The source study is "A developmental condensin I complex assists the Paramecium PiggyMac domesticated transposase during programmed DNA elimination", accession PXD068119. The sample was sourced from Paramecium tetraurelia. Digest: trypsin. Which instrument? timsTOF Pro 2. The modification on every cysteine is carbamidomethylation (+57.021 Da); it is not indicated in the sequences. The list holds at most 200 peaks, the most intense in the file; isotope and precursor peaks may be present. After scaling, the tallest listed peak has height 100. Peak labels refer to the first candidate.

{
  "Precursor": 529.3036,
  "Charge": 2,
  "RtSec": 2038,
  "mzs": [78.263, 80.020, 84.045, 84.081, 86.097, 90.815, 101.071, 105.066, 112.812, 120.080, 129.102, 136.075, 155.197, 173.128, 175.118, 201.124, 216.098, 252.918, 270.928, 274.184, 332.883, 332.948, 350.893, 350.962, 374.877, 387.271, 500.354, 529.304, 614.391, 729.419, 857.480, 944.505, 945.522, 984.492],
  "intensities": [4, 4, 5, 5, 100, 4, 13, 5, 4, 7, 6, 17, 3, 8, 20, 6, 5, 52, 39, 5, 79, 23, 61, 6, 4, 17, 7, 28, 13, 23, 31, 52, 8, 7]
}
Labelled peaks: 86.097: imm(L/I); 944.505: y8; 857.480: y7; 529.304: precursor 2+; 729.419: y6; 175.118: y1; 387.271: y3; 614.391: y5; 101.071: imm(Q); 173.128: a2; 500.354: y4; 201.124: b2; 216.098: internal-SQ; 274.184: y2; 84.045: imm(Q-NH3)
Plausible peptides:
1. ISQDNIIVR | 99%
Mods: none
Cleavages seen: 8 of 8
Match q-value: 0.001